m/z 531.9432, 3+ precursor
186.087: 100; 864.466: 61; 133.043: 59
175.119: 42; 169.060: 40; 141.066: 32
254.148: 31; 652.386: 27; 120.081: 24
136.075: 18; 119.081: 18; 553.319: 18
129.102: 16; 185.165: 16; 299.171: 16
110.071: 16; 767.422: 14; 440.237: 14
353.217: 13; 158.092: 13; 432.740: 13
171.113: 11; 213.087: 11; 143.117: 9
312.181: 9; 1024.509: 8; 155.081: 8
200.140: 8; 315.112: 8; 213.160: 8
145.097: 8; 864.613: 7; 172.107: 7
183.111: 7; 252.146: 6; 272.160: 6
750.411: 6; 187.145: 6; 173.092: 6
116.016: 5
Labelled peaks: b(2) 186.087 | y(7) 864.466 | imm. C(cam) 133.043 | y(1) 175.119 | b(2)-17 169.060 | int VAT-18 254.148 | y(5) 652.386 | y(4) 553.319 | int LV-28 185.165 | b(3) 299.171 | imm. H 110.071 | y(6) 767.422 | y(3) 440.237 | a(2) 158.092 | y(7)^2+ 432.740 | int VA 171.113 | int PD 213.087 | int VA-28 143.117 | y(2) 312.181 | y(8) 1024.509 | int AT-18 155.081 | int LV 213.160 | int AT-28 145.097 | int VAT 272.160 | int AT 173.092
Candidates, best first:
  ANLVATC[+57.0215]PDVLQHR (secure, 99%)
Modifications: carbamidomethylation on C7
Molecular formula: C67H112N22O21S
Calculated monoisotopic mass: 1592.8093 Da
Mass error: -1.0 ppm
Share of listed intensity explained: 76%
Backbone bonds with an ion: 10 of 13
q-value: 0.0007
Precursor neutral mass: 1592.808 Da
Residues the ladder does not order: A1-N2, V4-T6

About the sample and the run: Cleavage enzyme: trypsin. The method of fragmentation was HCD.